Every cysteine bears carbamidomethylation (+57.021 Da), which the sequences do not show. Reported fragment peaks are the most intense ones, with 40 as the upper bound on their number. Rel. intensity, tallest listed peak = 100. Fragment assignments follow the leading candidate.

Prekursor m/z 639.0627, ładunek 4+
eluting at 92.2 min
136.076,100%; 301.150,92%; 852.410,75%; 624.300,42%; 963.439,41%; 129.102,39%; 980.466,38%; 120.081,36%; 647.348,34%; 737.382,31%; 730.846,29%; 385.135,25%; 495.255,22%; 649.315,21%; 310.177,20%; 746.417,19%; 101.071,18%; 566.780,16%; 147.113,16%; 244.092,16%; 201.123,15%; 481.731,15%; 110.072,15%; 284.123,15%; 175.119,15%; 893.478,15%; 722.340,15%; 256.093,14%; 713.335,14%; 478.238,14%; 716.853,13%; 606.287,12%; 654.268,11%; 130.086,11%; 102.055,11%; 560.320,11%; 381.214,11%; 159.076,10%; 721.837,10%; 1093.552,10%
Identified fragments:
147.113	y(1)
310.177	y(2)
381.214	y(3)
495.255	y(4)
624.300	y(5)
737.382	y(6)
852.410	y(7)
980.466	y(8)
1093.552	y(9)
301.150	b(3)
649.315	b(12)++
730.846	b(13)++
606.287	b(16)+++
129.102	y(1)-H2O
130.086	y(1)-NH3
963.439	y(8)-NH3
481.731	y(8)-H2O++
284.123	b(3)-NH3
721.837	b(13)-H2O++
159.076	int. SA
201.123	int. VT
244.092	int. QD
101.071	imm. Q
102.055	imm. E
110.072	imm. H
136.076	imm. Y
722.340	b(13)-H2O++ isotope
Best hit: KGDPHEM[Oxidation]KVTSAYLQDIENAYK 99%
Mods: oxidation on M7 | Intensity explained: 76% | Bonds covered: 11 of 21 | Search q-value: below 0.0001 | Observed mass: 2552.222 Da | Residues whose order the peaks leave open: K1-D3, P4-A12

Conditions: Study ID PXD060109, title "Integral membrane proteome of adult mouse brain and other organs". Biological source: Mus musculus. Sample conditions: genotype: wild type; material: heart; extract: integral membrane fraction (carbonate-extracted); time: adult. The digesting enzyme was trypsin.